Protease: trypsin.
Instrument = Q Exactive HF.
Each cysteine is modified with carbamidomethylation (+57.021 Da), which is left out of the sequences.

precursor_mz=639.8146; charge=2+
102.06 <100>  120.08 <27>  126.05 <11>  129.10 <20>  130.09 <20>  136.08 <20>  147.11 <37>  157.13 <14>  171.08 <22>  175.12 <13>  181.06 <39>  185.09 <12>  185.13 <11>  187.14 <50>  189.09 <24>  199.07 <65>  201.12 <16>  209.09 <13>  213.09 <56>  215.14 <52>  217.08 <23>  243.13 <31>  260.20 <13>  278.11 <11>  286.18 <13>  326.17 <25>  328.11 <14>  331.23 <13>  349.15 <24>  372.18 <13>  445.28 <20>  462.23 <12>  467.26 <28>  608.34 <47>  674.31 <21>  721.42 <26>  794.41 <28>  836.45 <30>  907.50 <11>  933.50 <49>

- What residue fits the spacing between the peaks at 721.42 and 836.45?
  The gap comes to 115.03. The residue that fits is aspartate (D), residue mass 115.03.

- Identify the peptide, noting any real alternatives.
  ESEPDIYNAIK, almost certain, 99%

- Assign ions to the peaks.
  102.06 a1+; 199.07 b2-H2O+; 213.09 int. PD; 933.50 y8+; 608.34 y5+; 147.11 y1+; 836.45 y7+; 467.26 y8++; 721.42 y6+; 326.17 int. PDI; 349.15 int. YNA; 189.09 a2+; 217.08 b2+; 674.31 int. PDIYNA; 445.28 y4+; 130.09 y1-NH3+; 136.08 immonium Y; 129.10 y1-H2O+; 157.13 int. AI-CO; 328.11 b3-H2O+; 260.20 y2+; 331.23 y3+; 462.23 int. IYNA; 185.09 int. PD-CO; 185.13 int. AI; 278.11 int. YN

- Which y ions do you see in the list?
  y1, y2, y3, y4, y5, y6, y7 and y8.

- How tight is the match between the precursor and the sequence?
  m/z (calc) = 639.8142; error = +0.5 ppm.